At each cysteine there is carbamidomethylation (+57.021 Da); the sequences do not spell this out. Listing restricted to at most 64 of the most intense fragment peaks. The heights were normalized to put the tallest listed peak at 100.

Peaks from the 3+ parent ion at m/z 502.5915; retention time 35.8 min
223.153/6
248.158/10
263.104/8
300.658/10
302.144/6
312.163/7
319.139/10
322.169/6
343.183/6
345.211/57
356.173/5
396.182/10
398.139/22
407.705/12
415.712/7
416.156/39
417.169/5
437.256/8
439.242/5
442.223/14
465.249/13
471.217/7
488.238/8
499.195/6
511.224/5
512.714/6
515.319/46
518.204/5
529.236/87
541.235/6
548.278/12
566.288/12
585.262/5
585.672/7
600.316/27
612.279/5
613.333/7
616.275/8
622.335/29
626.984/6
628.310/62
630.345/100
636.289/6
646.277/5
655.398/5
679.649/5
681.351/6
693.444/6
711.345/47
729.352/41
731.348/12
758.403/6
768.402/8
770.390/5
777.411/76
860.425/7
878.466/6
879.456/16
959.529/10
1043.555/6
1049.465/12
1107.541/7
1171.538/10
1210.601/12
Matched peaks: 248.158 (y2), 345.211 (y3), 515.319 (y5), 630.345 (y6), 777.411 (y7), 878.466 (y8), 416.156 (b3), 529.236 (b4), 628.310 (b5), 729.352 (b6), 959.529 (y9-18), 398.139 (b3-18), 511.224 (b4-18), 711.345 (b6-18), 356.173 (b6-18^2), 600.316 (a5), 263.104 (internal-FD)
Potential peptides:
- YDHLVTFDGLPTK, 0.99
Modifications: none
Elemental formula: C70H104N16O21
Error: -2.3 ppm
Explained intensity: 62%
Cleavages seen: 8 of 12
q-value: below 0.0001
Stretches of unproven order: Y1-H3, G9-L10, T12-K13

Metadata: Species of origin: Flavobacterium johnsoniae. Digestion of the proteins employed trypsin. Analysis was carried out on timsTOF Pro.